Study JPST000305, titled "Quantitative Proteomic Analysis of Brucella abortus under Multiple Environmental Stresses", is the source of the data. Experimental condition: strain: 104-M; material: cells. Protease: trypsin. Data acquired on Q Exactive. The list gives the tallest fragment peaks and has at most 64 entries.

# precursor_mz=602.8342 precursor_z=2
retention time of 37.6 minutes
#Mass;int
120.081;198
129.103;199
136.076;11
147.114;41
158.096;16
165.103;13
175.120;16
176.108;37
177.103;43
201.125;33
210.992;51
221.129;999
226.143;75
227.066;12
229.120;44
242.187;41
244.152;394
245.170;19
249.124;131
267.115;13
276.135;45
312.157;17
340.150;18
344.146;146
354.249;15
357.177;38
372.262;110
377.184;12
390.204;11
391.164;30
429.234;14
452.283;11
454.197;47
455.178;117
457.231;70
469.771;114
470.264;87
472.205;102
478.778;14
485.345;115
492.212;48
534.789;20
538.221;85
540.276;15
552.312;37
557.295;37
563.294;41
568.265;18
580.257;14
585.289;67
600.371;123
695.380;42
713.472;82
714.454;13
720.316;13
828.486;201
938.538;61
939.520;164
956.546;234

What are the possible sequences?
TFQDIDLKPK, probability 99%

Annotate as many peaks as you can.
147.114  y1+
372.262  y3+
485.345  y4+
600.371  y5+
828.486  y7+
956.546  y8+
478.778  y8++
552.312  y9++
249.124  b2+
377.184  b3+
492.212  b4+
720.316  b6+
129.103  y1-H2O+
354.249  y3-H2O+
938.538  y8-H2O+
939.520  y8-NH3+
469.771  y8-H2O++
470.264  y8-NH3++
221.129  a2+
201.125  int DI-CO
229.120  int DI
242.187  int LK
276.135  int FQ
344.146  int DID
357.177  int QDI
391.164  int FQD
457.231  int DIDL
472.205  int QDID
120.081  Imm-F

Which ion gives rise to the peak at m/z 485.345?
The annotation at m/z 485.345 is y4+, which stands for the last 4 residues (LKPK), charge 1+.